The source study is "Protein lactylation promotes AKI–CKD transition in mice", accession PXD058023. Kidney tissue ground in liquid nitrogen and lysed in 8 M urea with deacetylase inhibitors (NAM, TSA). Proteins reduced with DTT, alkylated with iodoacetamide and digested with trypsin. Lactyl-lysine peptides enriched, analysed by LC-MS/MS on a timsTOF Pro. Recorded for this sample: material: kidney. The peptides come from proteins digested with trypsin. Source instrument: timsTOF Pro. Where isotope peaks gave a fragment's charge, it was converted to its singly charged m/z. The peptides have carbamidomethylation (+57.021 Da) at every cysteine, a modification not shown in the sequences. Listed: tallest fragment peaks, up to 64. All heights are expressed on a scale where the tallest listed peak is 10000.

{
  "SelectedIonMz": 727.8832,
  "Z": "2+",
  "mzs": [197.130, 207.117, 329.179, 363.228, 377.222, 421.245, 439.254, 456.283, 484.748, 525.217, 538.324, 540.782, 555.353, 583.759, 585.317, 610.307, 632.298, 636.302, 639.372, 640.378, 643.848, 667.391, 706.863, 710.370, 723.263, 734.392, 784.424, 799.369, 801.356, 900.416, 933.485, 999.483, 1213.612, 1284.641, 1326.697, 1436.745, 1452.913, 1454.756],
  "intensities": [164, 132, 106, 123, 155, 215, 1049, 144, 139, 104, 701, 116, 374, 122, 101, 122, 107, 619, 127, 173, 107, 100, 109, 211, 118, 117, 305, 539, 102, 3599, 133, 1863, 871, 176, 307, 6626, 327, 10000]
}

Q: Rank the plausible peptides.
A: QLK[hydroxyisobutyryl]VTYMEASAK - probable

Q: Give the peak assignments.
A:
439.254,b3-17
456.283,b3
538.324,b4-17
555.353,b4
610.307,b10-18^2+
636.302,y6
639.372,b5-17
799.369,y7
900.416,y8
933.485,b7-17
999.483,y9
1213.612,y10
1326.697,y11
1454.756,prec

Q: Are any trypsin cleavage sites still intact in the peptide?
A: Zero missed sites.

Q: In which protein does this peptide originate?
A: Ras-related protein R-Ras2 (Rras2, P62071), residues 148 to 159.

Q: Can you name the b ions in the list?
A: b3 and b4.